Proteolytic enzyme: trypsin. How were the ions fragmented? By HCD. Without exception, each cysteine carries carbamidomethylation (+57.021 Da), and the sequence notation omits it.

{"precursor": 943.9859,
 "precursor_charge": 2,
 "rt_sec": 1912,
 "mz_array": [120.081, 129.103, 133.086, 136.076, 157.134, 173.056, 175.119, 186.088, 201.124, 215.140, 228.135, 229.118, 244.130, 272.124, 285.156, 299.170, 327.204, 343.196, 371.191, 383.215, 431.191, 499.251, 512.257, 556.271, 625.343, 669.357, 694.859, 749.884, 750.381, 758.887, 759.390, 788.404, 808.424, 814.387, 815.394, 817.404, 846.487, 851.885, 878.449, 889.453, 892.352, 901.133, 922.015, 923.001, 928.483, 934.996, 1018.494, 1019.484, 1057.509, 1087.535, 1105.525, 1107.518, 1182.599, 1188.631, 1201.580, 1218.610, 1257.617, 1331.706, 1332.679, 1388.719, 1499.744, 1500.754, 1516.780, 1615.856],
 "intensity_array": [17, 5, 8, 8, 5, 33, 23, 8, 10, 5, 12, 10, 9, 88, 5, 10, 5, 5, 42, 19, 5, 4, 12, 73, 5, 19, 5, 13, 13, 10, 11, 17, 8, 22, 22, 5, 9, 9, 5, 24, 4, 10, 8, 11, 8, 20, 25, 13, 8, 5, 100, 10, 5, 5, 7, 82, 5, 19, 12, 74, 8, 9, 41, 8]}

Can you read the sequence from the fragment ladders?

Taking the precursor at m/z 943.9859 with its charge of 2+, we get a neutral mass of 1885.957 Da.

y series read C-terminus first; origin at water plus a proton (19.018):
y1 175.119: +156.101 = R
y3 383.215: +208.096 = tentatively A + H, order unknown
y4 512.257: +129.042 = E
y5 625.343: +113.086 = L/I
y6 788.404: +163.061 = Y
y7 889.453: +101.049 = T
y8 1018.494: +129.041 = E
y9 1105.525: +87.031 = S
y10 1218.610: +113.085 = L/I
y11 1331.706: +113.096 = L/I
y12 1388.719: +57.013 = G
y13 1516.780: +128.061 = Q
y14 1615.856: +99.076 = V
Last y -> MH+ (whole peptide): 271.11 = tentatively D + R, order unknown

From a start of one proton (1.007), the b ions read from the N-terminal end:
b(n) 173.056: +172.049 = tentatively D + G, order unknown
b(n) 272.124: +99.068 = V
b(n) 371.191: +99.067 = V
b(n) 499.251: +128.060 = Q
b(n) 556.271: +57.020 = G
b(n) 669.357: +113.086 = L/I

These steps get as far as {172.049}VVQGLLSETYLE{208.096}R, leaving the gaps open. L is written for L/I.

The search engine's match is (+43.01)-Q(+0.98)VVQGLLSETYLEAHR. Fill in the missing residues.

172.049 Da is (+43.01)-Q(+0.98), whose residues add up to 172.048.
208.096 Da is AH, whose residues add up to 208.096.
Its calculated mass is 1885.953 Da, and the precursor gives 1885.957.

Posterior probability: 99%
Peak annotations: 175.119: y(1) | 383.215: y(3) | 512.257: y(4) | 625.343: y(5) | 788.404: y(6) | 889.453: y(7) | 1018.494: y(8) | 1105.525: y(9) | 1218.610: y(10) | 1331.706: y(11) | 1388.719: y(12) | 694.859: y(12)^2 | 1516.780: y(13) | 758.887: y(13)^2 | 1615.856: y(14) | 808.424: y(14)^2 | 173.056: b(1) | 272.124: b(2) | 371.191: b(3) | 499.251: b(4) | 556.271: b(5) | 669.357: b(6) | 1201.580: y(10)-17 | 1499.744: y(13)-17 | 749.884: y(13)-18^2 | 750.381: y(13)-17^2 | 244.130: a(2) | 343.196: a(3) | 186.088: internal QG | 201.124: internal LS | 228.135: internal VQ | 285.156: internal VQG | 299.170: internal QGL | 327.204: internal VVQ | 136.076: Y immonium | 759.390: y(13)^2 M+1 | 1500.754: y(13)-17 M+1